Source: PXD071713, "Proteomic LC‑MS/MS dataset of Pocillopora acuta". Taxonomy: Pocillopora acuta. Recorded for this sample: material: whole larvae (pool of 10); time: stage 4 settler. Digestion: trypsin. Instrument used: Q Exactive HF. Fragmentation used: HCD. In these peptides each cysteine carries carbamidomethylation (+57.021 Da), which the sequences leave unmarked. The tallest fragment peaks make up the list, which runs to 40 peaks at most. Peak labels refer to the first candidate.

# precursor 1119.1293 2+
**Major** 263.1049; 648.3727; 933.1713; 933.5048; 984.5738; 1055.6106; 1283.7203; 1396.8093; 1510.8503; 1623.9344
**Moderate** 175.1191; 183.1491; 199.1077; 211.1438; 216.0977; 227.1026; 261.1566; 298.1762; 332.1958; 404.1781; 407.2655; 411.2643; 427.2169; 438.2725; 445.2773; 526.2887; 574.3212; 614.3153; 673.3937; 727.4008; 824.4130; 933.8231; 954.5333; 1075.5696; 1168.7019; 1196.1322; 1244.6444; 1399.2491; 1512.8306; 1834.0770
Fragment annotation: y10 at 984.5738; y13 at 1283.7203; y11 at 1055.6106; y15 at 1510.8503; y14 at 1396.8093; y16 at 1623.9344; internal PI-CO at 183.1491; internal PI at 211.1438; y12 at 1168.7019; internal PT at 199.1077; y7 at 673.3937; b4 at 404.1781; y6 at 574.3212; y18 at 1834.0770; internal SPI at 298.1762; y3 at 261.1566; y5 at 445.2773; b6 at 614.3153; b8-NH3 at 824.4130; b9 at 954.5333; internal PILN at 438.2725; b7 at 727.4008; y4 at 332.1958; internal SPIL at 411.2643; internal SQ at 216.0977
Plausible peptides:
* TSQSPILNIDIAPTIVELAGGK | 90%
Mods: none | Elemental formula: C99H169N25O33 | Share of listed intensity explained: 64% | Backbone bonds with an ion: 13 of 21 | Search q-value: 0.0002 | Protein match: Sulfatase N-terminal domain-containing protein (PMEA_00011906, A0AAU9WUD3) | Position in protein: 347-368 | Measured neutral mass: 2236.244 Da | Residues whose order the peaks leave open: T1-S4, P5-I6, P13-I15, G20-K22